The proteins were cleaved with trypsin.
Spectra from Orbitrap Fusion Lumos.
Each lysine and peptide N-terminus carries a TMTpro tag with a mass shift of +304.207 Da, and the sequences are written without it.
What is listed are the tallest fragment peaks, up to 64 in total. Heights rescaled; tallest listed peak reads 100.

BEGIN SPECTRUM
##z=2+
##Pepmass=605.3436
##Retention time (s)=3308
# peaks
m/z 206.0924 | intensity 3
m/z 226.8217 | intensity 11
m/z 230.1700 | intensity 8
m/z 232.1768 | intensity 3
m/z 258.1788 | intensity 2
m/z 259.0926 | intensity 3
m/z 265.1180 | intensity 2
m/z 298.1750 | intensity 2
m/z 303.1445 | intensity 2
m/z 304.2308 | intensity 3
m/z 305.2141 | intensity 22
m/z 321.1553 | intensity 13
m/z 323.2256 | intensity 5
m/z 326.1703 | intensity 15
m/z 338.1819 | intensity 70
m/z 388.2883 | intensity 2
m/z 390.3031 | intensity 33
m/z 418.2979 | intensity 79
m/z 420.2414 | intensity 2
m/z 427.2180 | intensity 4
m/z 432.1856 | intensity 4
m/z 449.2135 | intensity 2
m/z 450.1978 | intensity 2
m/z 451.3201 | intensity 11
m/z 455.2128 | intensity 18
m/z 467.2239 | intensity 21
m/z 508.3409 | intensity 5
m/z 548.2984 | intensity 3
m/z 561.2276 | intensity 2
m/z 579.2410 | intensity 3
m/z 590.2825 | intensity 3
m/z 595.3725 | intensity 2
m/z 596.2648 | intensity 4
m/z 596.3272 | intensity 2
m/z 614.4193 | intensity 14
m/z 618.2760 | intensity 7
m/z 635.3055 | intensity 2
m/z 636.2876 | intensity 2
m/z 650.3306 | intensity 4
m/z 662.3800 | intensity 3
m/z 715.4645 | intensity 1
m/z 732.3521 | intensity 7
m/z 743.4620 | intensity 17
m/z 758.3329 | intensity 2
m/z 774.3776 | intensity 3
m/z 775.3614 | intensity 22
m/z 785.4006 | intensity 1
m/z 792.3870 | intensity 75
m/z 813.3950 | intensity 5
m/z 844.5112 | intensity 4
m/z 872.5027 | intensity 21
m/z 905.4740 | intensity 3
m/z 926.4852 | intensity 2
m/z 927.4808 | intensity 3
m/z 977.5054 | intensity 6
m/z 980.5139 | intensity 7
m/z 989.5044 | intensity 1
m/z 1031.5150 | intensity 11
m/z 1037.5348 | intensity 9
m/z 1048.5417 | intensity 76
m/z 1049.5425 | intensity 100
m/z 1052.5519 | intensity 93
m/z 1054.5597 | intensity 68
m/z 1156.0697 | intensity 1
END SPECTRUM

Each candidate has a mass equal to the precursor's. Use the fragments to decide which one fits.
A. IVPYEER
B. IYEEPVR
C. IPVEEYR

Best fit: C
Counting the matched b and y ions gives 4 for A, 2 for B and 8 for C.

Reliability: 0.90
Matched peaks:
- y2, 338.18
- y3, 467.22
- y4, 596.26
- y6, 792.39
- b1, 418.30
- b3, 614.42
- b4, 743.46
- b5, 872.50
- y2-NH3, 321.16
- y3-H2O, 449.21
- y3-NH3, 450.20
- y4-NH3, 579.24
- y6-H2O, 774.38
- y6-NH3, 775.36
- a1, 390.30
- a4, 715.46
- a5, 844.51
- int. EE, 259.09
- int. PVE, 326.17
- int. PVEE, 455.21
- int. PVEEY, 618.28
- cleaved tag, 305.21